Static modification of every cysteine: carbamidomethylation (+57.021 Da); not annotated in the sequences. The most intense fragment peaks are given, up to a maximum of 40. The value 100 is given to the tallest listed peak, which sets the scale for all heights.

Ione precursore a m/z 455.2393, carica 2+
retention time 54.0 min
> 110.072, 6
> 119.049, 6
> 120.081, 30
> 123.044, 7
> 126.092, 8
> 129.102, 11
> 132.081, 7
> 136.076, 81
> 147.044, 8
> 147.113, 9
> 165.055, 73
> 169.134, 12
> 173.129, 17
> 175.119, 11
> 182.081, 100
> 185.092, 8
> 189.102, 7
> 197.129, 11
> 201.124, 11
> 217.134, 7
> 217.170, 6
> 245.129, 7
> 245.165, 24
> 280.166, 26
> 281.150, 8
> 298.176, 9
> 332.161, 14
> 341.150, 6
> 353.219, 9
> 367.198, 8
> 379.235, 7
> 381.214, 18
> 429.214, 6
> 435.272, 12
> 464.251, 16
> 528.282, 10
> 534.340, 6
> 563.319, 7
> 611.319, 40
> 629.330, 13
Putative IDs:
1. FPSPVTVY (very strong, 99%)
Mods: none; Matched intensity: 63%; Backbone bonds with an ion: 6 of 7; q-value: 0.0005
Peaks accounted for:
  120.08 immonium F
  136.08 immonium Y
  169.13 PV-CO internal
  173.13 VT-CO internal
  182.08 y(1)
  185.09 PS internal
  197.13 PV internal
  201.12 VT internal
  217.13 a(2)
  245.13 b(2)
  280.17 PVT-H2O internal
  281.15 y(2)
  298.18 PVT internal
  332.16 b(3)
  381.21 PSPV internal
  429.21 b(4)
  528.28 b(5)
  611.32 b(6)-H2O
  629.33 b(6)

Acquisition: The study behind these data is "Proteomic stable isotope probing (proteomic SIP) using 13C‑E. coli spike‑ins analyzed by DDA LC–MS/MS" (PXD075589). Recorded for this sample: organism: mouse gut microbiome with Escherichia coli spike-in; material: feces peptides spiked with E. coli peptides; treatment: 13C-labeled E. coli peptide spike-in; dose: 2 atom% 13C. Protease: trypsin. Acquisition: HCD on Orbitrap Fusion.